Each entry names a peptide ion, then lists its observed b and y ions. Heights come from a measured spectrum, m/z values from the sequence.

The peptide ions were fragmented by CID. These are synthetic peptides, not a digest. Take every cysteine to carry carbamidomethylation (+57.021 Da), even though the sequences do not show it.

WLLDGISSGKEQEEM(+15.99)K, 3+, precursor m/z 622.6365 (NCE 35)
300.1707 8 b2
497.7291 2 y8^2
528.2817 1 b4
541.2451 3 y9^2
585.3031 24 b5
641.3032 3 y11^2
669.8139 12 y12^2
727.3274 17 y13^2
783.8694 100 y14^2
785.4192 10 b7
786.8807 1 b14^2
840.4114 13 y15^2

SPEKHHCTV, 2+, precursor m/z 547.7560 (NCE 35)
185.0921 7 b2
219.1339 8 y2
258.6154 3 y4^2
314.1347 21 b3
327.1448 1 y5^2
358.6774 7 b6^2
379.1646 32 y3
391.1923 14 y6^2
438.6927 60 b7^2
442.2296 28 b4
455.7136 25 y7^2
489.2165 100 b8^2
504.2400 41 y8^2
516.2235 69 y4
579.2885 5 b5
653.2824 52 y5
716.3475 47 b6
781.3774 38 y6
876.3781 9 b7
910.4200 7 y7
1007.4727 2 y8

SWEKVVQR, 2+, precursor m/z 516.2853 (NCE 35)
175.1190 12 y1
274.1186 66 b2
303.1775 18 y2
315.6659 4 b5^2
379.7296 18 y6^2
402.2459 69 y3
403.1612 29 b3
429.2294 2 b7^2
472.7693 27 y7^2
501.3144 97 y4
531.2562 6 b4
629.4093 85 y5
630.3246 49 b5
729.3930 7 b6
758.4519 100 y6
857.4516 6 b7

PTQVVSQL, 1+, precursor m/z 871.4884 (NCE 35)
327.1663 33 b3
347.1925 2 y3
426.2347 60 b4
446.2609 2 y4
525.3031 100 b5
545.3293 6 y5
612.3351 37 b6
673.3879 9 y6
740.3937 86 b7
774.4356 1 y7

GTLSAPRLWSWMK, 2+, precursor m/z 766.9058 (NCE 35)
272.1605 2 b3
278.1533 23 y2
359.1925 6 b4
430.2296 4 b5
464.2326 19 y3
491.7771 4 b9^2
527.2824 2 b6
535.2931 4 b10^2
551.2646 38 y4
552.2946 34 y8^2
587.8131 28 y9^2
628.3328 9 b11^2
631.3292 51 y10^2
683.3835 19 b7
687.8712 51 y11^2
693.8530 13 b12^2
737.3439 28 y5
738.3950 43 y12^2
796.4676 17 b8
850.4280 11 y6
982.5469 60 b9
1006.5291 4 y7
1069.5789 51 b10
1103.5819 100 y8
1174.6190 21 y9
1255.6582 85 b11
1261.6510 28 y10
1386.6987 72 b12

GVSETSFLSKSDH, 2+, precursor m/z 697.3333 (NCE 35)
244.1292 1 b3
271.1037 4 y2
358.1357 13 y3
373.1718 2 b4
460.7273 2 y8^2
474.2195 4 b5
486.2307 16 y4
511.2511 14 y9^2
561.2515 3 b6
562.2852 2 b11^2
573.2627 45 y5
575.7724 10 y10^2
619.2884 100 y11^2
668.8226 11 y12^2
686.3468 22 y6
708.3199 1 b7
821.4039 6 b8
833.4152 32 y7
908.4360 4 b9
920.4472 44 y8
1021.4949 30 y9
1036.5310 4 b10
1123.5630 5 b11
1150.5375 5 y10
1237.5696 11 y11
1238.5900 48 b12

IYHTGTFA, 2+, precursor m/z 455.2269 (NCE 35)
237.1234 48 y2
277.1547 5 b2
337.1689 2 b6^2
338.1711 3 y3
395.1925 3 y4
398.6848 16 y7^2
410.7030 100 b7^2
414.2136 27 b3
496.2402 17 y5
515.2612 9 b4
572.2827 6 b5
633.2991 17 y6
673.3304 58 b6
796.3624 16 y7
820.3988 55 b7

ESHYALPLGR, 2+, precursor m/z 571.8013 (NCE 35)
175.1190 21 y1
232.1404 2 y2
345.2245 2 y3
354.1408 12 b3
442.2773 78 y4
463.7640 100 y8^2
507.2800 18 y9^2
517.2042 15 b4
555.3613 41 y5
588.2413 11 b5
626.3984 65 y6
701.3253 22 b6
789.4617 47 y7
926.5207 1 y8
968.4836 2 b9

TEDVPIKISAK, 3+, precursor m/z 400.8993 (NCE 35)
231.0975 11 b2
346.1245 2 b3
378.7525 20 y7^2
418.2660 2 y4
428.2867 14 y8^2
445.1929 1 b4
485.8002 100 y9^2
542.2457 5 b5
546.3610 2 y5
550.3215 22 y10^2
756.4978 6 y7

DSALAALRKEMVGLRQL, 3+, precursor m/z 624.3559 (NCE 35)
203.0663 1 b2
274.1034 6 b3
343.2214 2 y6^2
387.1874 4 b4
416.2616 2 y3
458.2245 3 b5
473.2629 1 y8^2
528.2958 8 b10^2
529.3456 5 y4
537.3104 3 y9^2
586.3671 43 y5
593.8161 6 b11^2
615.3610 17 y10^2
642.3457 1 b7
643.3503 2 b12^2
671.8610 18 b13^2
685.4355 10 y6
707.4216 26 y12^2
728.4030 1 b14^2
742.9401 100 y13^2
798.4468 4 b8
799.4822 38 y14^2
806.4536 4 b15^2
816.4760 8 y7
835.0007 20 y15^2
870.4829 8 b16^2
878.5167 3 y16^2
926.5418 2 b9
945.5186 3 y8

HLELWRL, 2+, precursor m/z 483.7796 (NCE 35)
251.1503 53 b2
288.2030 3 y2
380.1928 5 b3
418.2323 23 b6^2
474.2823 28 y3
493.2769 4 b4
587.3664 21 y4
679.3562 2 b5
716.4090 100 y5
829.4930 32 y6
835.4573 1 b6

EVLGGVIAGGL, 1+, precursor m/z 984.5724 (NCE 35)
317.1819 2 y4
342.2024 4 b3
399.2238 2 b4
430.2660 11 y5
456.2453 6 b5
529.3344 2 y6
555.3137 33 b6
586.3559 10 y7
643.3774 23 y8
668.3978 56 b7
739.4349 100 b8
756.4614 38 y9
796.4564 58 b9
853.4778 91 b10
855.5298 3 y10

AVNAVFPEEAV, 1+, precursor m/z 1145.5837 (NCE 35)
356.1928 3 b4
447.2086 3 y4
455.2613 3 b5
544.2613 84 y5
602.3297 26 b6
691.3297 64 y6
790.3981 7 y7
828.4250 10 b8
861.4352 1 y8
957.4677 41 b9
975.4782 14 y9
1028.5048 100 b10

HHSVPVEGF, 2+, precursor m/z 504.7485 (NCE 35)
166.0863 20 y1
223.1077 28 y2
275.1251 8 b2
279.6428 3 b5^2
329.1770 7 b6^2
352.1503 16 y3
362.1571 3 b3
393.6983 33 b7^2
422.2090 69 b8^2
436.2191 2 y8^2
451.2187 5 y4
461.2256 89 b4
548.2715 100 y5
558.2783 2 b5
647.3399 1 y6
657.3467 42 b6
734.3719 2 y7
786.3893 50 b7
843.4108 21 b8